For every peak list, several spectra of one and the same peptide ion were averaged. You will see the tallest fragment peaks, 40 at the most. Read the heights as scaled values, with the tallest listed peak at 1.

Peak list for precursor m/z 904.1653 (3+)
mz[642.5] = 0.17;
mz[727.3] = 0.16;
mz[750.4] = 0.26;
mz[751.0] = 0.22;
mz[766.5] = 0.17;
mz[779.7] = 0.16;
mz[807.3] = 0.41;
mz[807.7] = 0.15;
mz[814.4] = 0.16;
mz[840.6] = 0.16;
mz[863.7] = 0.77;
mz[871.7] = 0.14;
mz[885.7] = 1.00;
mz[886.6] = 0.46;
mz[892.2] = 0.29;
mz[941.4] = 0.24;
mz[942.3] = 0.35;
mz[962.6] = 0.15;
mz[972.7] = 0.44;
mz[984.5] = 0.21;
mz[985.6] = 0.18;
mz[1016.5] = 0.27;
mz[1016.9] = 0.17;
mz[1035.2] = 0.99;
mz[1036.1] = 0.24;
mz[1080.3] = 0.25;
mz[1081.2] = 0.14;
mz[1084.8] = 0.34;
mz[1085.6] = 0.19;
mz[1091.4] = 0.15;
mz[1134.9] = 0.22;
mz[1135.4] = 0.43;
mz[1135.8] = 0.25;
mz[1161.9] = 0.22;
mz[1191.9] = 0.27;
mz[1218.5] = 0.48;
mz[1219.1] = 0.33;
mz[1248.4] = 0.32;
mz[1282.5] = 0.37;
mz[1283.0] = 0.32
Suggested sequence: SKLLTVWLPDSLTTWEIHGVSLSK
Probability correct: 0.99
Mods: none; Monoisotopic mass: 2709.4742 Da; Bonds covered: 12 of 23; Order not fixed by the main ion series: S1-K2, P9-D10, S11-W15, H18-S23
Interpreted peaks:
mz[642.5] = 0.17 = b6;
mz[727.3] = 0.16 = y7;
mz[750.4] = 0.26 = ?;
mz[751.0] = 0.22 = ?;
mz[766.5] = 0.17 = ?;
mz[779.7] = 0.16 = y14(2+);
mz[807.3] = 0.41 = ?;
mz[807.7] = 0.15 = ?;
mz[814.4] = 0.16 = ?;
mz[840.6] = 0.16 = y8;
mz[863.7] = 0.77 = ?;
mz[871.7] = 0.14 = b15(2+);
mz[885.7] = 1.00 = y16(2+);
mz[886.6] = 0.46 = ?;
mz[892.2] = 0.29 = ?;
mz[941.4] = 0.24 = b8;
mz[942.3] = 0.35 = y17(2+);
mz[962.6] = 0.15 = ?;
mz[972.7] = 0.44 = ?;
mz[984.5] = 0.21 = ?;
mz[985.6] = 0.18 = ?;
mz[1016.5] = 0.27 = ?;
mz[1016.9] = 0.17 = ?;
mz[1035.2] = 0.99 = y18(2+);
mz[1036.1] = 0.24 = ?;
mz[1080.3] = 0.25 = ?;
mz[1081.2] = 0.14 = ?;
mz[1084.8] = 0.34 = y19(2+);
mz[1085.6] = 0.19 = ?;
mz[1091.4] = 0.15 = ?;
mz[1134.9] = 0.22 = ?;
mz[1135.4] = 0.43 = y20(2+);
mz[1135.8] = 0.25 = ?;
mz[1161.9] = 0.22 = ?;
mz[1191.9] = 0.27 = y21(2+);
mz[1218.5] = 0.48 = ?;
mz[1219.1] = 0.33 = ?;
mz[1248.4] = 0.32 = y22(2+);
mz[1282.5] = 0.37 = b23(2+);
mz[1283.0] = 0.32 = ?

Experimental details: The sample under study is from Rattus norvegicus. The technique used to fragment the peptides was CID. Low-resolution MS/MS; allow 0.5 m/z on fragment masses.